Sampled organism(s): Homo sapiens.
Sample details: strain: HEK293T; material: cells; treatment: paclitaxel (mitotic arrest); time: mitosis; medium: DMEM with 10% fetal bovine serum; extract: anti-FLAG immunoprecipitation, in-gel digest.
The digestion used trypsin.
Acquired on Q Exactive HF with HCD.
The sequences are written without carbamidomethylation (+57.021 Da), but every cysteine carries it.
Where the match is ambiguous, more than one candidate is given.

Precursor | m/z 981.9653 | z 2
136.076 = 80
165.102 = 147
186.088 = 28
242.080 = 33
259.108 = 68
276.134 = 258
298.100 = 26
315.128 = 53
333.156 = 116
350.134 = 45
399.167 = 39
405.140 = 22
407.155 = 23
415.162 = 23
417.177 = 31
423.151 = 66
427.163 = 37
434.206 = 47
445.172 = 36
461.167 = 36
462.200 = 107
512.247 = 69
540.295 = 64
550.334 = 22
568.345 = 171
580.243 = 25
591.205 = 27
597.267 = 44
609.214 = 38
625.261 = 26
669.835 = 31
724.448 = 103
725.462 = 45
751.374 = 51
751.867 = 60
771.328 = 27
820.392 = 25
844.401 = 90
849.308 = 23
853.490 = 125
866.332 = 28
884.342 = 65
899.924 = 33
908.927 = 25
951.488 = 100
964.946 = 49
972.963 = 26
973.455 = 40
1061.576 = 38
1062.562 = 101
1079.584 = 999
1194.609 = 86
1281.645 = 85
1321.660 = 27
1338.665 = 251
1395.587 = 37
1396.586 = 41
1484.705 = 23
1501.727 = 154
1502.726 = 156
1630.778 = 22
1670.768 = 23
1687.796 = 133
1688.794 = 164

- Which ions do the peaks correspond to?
  1079.584	y9
276.134	b2
1338.665	y12
568.345	y5
1688.794	y15 M+1
1502.726	y13 M+1
1501.727	y13
1687.796	y15
853.490	y7
333.156	b3
462.200	b4
724.448	y6
1062.562	y9-17
844.401	y15^2
1194.609	y10
1281.645	y11
136.076	Imm-Y
512.247	int PEER
259.108	b2-17
423.151	int YGSD
884.342	b8
540.295	y9^2
315.128	int QGE
751.374	y13^2
434.206	a4
350.134	int GEY
597.267	a5
1396.586	b12 M+1
973.455	precursor-17^2
1061.576	y9-18
1395.587	b12
445.172	b4-17
899.924	y16-17^2
669.835	y12^2
866.332	b8-18
186.088	int QG
972.963	precursor-18^2
625.261	b5
407.155	int GEYG
1484.705	y13-17
1670.768	y15-17
1630.778	y14

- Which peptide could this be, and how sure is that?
  FQGEYGSDPEERPPNLK (prob. 0.99)

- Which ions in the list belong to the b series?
  b2, b3, b4, b5, b8 and b12.

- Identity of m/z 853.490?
  m/z 853.490 is y7: the last 7 residues (ERPPNLK), charge 1+.

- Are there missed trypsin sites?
  No missed sites.

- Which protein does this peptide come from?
  U3 small nucleolar RNA-associated protein 25 homolog (UTP25, Q68CQ4), residues 392 to 408.